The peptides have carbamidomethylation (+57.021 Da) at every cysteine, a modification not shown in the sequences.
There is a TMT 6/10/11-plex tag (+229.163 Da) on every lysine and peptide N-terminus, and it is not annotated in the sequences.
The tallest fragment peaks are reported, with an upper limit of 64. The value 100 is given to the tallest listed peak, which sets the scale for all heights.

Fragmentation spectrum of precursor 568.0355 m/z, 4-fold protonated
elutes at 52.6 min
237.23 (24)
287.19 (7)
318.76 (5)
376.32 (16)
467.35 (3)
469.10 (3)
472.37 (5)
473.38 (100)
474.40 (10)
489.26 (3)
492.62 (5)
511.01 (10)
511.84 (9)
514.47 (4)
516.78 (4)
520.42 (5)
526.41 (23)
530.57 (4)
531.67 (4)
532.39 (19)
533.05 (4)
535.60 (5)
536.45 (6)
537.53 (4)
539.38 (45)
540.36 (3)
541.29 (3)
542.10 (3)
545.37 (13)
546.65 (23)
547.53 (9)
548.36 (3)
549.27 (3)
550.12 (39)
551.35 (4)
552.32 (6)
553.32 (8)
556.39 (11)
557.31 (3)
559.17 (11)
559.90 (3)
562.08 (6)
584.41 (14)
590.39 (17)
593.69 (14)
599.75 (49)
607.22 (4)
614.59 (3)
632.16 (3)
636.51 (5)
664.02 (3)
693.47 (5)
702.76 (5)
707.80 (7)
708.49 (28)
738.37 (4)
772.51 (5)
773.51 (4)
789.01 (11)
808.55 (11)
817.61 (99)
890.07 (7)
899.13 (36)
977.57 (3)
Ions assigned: 376.32 y1, 473.38 y2, 237.23 y2^2, 636.51 y3, 693.47 y4, 590.39 b4, 738.37 b11^2, 789.01 b12^2, 817.61 b13^2, 899.13 b14^2, 808.55 b13-H2O^2, 474.40 y2 M+1
Possible peptides:
  AASMHCQELM(+15.99)ATGYPK (prob. 80%)
  AASM(+15.99)HCQELMATGYPK (prob. 10%)
Source protein: NBAS subunit of NRZ tethering complex (NBAS, A2RRP1)
Species: Homo sapiens
Observed mass: 2268.113 Da

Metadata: Sampled organism(s): Homo sapiens. Sample conditions: run type: fraction series; strain: Jurkat; material: cells; health: T-cell acute lymphoblastic leukemia cell line; time: 4 hours; tmt channels: vehicle (DMSO) x3, ALV1 1 µM, ALV2 1 µM; fraction: 15. Peptides were produced with trypsin as the protease. MS2 spectra: CID, acquired on Orbitrap Fusion Lumos. MS2 resolution: low (0.5 m/z tolerance).